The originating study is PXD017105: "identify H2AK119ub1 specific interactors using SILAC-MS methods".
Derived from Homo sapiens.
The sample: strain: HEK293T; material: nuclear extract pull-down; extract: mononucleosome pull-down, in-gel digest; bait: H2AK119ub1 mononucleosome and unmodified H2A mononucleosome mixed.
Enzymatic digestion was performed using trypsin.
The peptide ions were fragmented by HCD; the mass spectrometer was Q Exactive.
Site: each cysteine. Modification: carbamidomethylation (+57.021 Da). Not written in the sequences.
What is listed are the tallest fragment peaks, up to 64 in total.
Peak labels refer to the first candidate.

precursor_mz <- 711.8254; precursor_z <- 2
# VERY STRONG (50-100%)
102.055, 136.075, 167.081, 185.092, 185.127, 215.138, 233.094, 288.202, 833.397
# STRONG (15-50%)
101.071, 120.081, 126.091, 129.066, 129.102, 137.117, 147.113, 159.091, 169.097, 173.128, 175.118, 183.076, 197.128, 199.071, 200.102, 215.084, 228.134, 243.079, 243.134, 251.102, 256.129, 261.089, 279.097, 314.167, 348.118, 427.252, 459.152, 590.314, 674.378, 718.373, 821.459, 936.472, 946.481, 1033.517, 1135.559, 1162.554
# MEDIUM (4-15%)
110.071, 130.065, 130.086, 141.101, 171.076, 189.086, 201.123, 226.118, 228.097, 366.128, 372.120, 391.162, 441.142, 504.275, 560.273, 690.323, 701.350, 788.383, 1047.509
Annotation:
y(1) 185.13
y(2) 314.17
y(3) 427.25
y(4) 590.31
y(5) 718.37
y(6) 833.40
y(7) 946.48
y(8) 1033.52
y(9) 1162.55
b(2) 261.09
y(5)-NH3 701.35
b(2)-H2O 243.08
b(3)-H2O 372.12
b(4)-H2O 459.15
a(1) 102.06
a(2) 233.09
internal SI-CO 173.13
internal SI 201.12
internal IE-CO 215.14
internal IE 243.13
internal MES 348.12
imm. Q 101.07
imm. Y 136.08
Peptide call: EMESIDQYIER(+10)
Posterior probability: 0.99
Mods: a heavy SILAC label on R11; Monoisotopic mass: 1421.6372 Da; Precursor mass error: -0.7 ppm; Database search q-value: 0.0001; Protein match: Nucleolar and spindle-associated protein 1 (NUSAP1, Q9BXS6); Residues: 195-205; Species: Homo sapiens; Order not shown by the fragments: E1-M2